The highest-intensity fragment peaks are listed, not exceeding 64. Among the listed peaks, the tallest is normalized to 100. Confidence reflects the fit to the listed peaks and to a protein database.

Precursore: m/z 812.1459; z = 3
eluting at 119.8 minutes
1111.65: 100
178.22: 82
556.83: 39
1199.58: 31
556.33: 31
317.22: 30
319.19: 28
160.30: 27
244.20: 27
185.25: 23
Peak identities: 317.22 -> y3 +LGK | 1111.65 -> y12 | 556.33 -> b5
Proposed peptides:
1. VTLELKPLSTLQPGVNSGAVILGK	0.60
2. other	0.40
Measured neutral mass: 2433.416 Da

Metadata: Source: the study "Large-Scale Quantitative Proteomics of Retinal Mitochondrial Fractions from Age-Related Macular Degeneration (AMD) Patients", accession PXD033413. Sample species: Homo sapiens. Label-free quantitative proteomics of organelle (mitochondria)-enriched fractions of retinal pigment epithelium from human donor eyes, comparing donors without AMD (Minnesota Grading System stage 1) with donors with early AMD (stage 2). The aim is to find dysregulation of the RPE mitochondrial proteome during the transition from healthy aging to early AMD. Sample conditions: material: retinal pigment epithelium, organelle-enriched fraction; clinical group: no AMD (Minnesota Grading System stage 1). The digestion used trypsin. For these measurements the instrument was Orbitrap Fusion Lumos.